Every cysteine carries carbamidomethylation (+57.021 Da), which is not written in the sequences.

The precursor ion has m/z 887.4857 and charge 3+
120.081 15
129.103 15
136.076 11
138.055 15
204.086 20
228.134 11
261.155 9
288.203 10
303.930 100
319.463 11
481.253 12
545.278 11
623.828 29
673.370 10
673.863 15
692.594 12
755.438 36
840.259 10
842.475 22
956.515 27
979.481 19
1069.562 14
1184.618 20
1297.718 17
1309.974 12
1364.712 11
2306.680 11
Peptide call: KLDAM[+15.9949]GFTVLATVLDLNSPGALELR
P(correct): 90%
Mods: oxidation on M5; Formula: C118H198N30O37S; Mass error: +3.7 ppm; Intensity explained: 48%; From protein: 11-beta-hydroxysteroid dehydrogenase type 2 (Hsd11b2, P51661); Location: 101-125; Organism: Mus musculus; Order not shown by the fragments: K1-V9, L10-V13, D15-L16, P19-E23, L24-R25
Annotation:
| m/z | ion |
|---|---|
| 120.081 | immonium F |
| 228.134 | int. LN |
| 288.203 | y_2 |
| 481.253 | b_9-H2O^2 |
| 623.828 | b_12-H2O^2 |
| 673.370 | b_13-H2O^2 |
| 673.863 | b_13-NH3^2 |
| 755.438 | y_7 |
| 842.475 | y_8 |
| 956.515 | y_9 |
| 979.481 | b_9 |
| 1184.618 | y_11 |
| 1297.718 | y_12 |

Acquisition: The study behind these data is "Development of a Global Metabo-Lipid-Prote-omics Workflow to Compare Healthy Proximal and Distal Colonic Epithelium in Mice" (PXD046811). The sample was sourced from Mus musculus. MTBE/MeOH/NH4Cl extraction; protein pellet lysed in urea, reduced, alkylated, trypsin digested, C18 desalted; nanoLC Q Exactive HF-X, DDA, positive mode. Sample conditions: genotype: wild type; health: healthy. enzyme=trypsin. Fragment spectra were generated by HCD and measured on Q Exactive HF-X.